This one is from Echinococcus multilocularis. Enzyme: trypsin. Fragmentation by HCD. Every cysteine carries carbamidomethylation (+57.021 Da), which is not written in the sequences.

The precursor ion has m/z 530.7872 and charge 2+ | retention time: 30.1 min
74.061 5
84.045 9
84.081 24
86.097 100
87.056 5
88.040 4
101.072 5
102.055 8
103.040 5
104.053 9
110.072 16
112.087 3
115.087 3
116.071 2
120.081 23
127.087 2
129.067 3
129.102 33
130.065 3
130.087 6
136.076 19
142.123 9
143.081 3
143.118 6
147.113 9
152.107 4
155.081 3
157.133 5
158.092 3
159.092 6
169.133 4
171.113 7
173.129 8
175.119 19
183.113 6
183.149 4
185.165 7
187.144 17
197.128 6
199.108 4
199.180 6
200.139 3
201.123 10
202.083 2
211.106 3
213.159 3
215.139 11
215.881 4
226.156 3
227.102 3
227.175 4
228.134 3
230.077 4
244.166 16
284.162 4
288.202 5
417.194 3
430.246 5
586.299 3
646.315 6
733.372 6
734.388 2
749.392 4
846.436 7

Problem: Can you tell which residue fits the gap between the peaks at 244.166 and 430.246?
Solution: The match is tryptophan (W): gap 186.080, residue mass 186.079.

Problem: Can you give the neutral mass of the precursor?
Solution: M = (m/z − 1.00728) × 2 = 1059.560 Da.

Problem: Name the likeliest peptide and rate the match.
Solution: LTSITDWPK
Probability: 0.99

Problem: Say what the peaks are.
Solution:
immonium T: 74.061
immonium K-NH3: 84.081
immonium L/I: 86.097
immonium D: 88.040
y1-H2O: 129.102
y1-NH3: 130.087
y1: 147.113
immonium W: 159.092
a2: 187.144
b2-H2O: 197.128
b2: 215.139
y2-H2O: 226.156
y2: 244.166
b3-H2O: 284.162
y3: 430.246
y5: 646.315
y7: 846.436

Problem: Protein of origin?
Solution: Protein flightless 1 (EmuJ_000235000, A0A087W1S4), residues 105 to 113.